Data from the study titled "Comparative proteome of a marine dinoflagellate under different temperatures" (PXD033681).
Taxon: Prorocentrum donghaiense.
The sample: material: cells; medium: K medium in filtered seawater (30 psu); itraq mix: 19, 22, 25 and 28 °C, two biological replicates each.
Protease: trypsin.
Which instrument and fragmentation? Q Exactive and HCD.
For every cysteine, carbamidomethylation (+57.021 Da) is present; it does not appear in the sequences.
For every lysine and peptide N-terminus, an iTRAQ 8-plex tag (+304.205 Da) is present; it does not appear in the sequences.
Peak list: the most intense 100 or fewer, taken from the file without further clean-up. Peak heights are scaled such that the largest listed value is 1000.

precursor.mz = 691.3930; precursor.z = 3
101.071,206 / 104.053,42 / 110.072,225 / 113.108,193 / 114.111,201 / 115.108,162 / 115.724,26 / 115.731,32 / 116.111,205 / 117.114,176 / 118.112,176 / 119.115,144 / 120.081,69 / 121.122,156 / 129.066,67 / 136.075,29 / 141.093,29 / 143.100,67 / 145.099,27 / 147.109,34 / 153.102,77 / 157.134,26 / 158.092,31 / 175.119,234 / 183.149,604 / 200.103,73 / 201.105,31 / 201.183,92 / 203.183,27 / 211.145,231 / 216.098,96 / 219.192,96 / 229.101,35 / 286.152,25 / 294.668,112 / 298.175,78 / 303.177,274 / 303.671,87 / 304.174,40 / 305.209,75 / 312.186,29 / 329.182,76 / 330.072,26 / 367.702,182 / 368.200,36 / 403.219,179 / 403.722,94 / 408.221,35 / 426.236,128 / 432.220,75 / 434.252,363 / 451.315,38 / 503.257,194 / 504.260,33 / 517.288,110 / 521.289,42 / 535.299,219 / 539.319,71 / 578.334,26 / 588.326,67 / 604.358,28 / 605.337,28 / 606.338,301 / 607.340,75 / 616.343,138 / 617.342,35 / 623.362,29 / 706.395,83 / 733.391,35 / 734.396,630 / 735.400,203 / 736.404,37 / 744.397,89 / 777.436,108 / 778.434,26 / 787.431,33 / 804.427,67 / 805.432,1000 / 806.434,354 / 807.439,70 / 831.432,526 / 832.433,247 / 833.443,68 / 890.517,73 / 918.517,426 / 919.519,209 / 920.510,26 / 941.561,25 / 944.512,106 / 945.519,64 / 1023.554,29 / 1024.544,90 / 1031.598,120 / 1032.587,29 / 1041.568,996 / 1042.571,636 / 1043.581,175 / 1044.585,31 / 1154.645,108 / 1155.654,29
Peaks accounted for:
| m/z | ion |
|---|---|
| 805.43 | b5 |
| 1041.57 | y9 |
| 1042.57 | y9 iso1 |
| 734.40 | b4 |
| 183.15 | LP-CO internal |
| 831.43 | y7 |
| 918.52 | b6 |
| 434.25 | b1 |
| 806.43 | b5 iso1 |
| 606.34 | b3 |
| 303.18 | y2 |
| 832.43 | y7 iso1 |
| 175.12 | y1 |
| 211.15 | LP internal |
| 535.30 | b2 |
| 919.52 | b6 iso1 |
| 101.07 | immonium Q |
| 116.11 | reporter ion |
| 735.40 | b4 iso1 |
| 114.11 | reporter ion |
| 503.26 | y4 |
| 113.11 | reporter ion |
| 117.11 | reporter ion |
| 118.11 | reporter ion |
| 1043.58 | y9 iso2 |
| 115.11 | reporter ion |
| 121.12 | reporter ion |
| 119.12 | reporter ion |
| 616.34 | y5 |
| 426.24 | PISQ internal |
| 1031.60 | b7 |
| 517.29 | b2-H2O |
| 777.44 | a5 |
| 1154.65 | y10 |
| 944.51 | y8 |
| 216.10 | SQ internal |
| 1024.54 | y9-NH3 |
| 744.40 | y6 |
| 298.18 | PIS internal |
| 329.18 | ISQ internal |
| 305.21 | cleaved tag |
| 607.34 | b3 iso1 |
| 432.22 | y3 |
| 200.10 | AQ internal |
| 890.52 | a6 |
| 539.32 | PISQI internal |
| 807.44 | b5 iso2 |
| 833.44 | y7 iso2 |
| 588.33 | b3-H2O |
| 945.52 | y8 iso1 |
| 521.29 | y9 2+ |
| 736.40 | b4 iso2 |
| 617.34 | y5 iso1 |
| 504.26 | y4 iso1 |
| 787.43 | b5-H2O |
| 158.09 | y1-NH3 |
| 1044.59 | y9 iso3 |
| 1023.55 | y9-H2O |
| 1155.65 | y10 iso1 |
| 778.43 | a5 iso1 |
| 578.33 | a3 |
| 286.15 | y2-NH3 |
Sequence: ETAQALLPISQIAEQR, 99%
Chemical formula: C83[13C]7H154N25[15N]O29 | Cleavages seen: 15 of 15 | Protein match: S1 motif domain-containing protein (PCOR1329_LOCUS74448, A0ABN9X8L8) | Residues: 197-212 | Observed mass: 2071.157 Da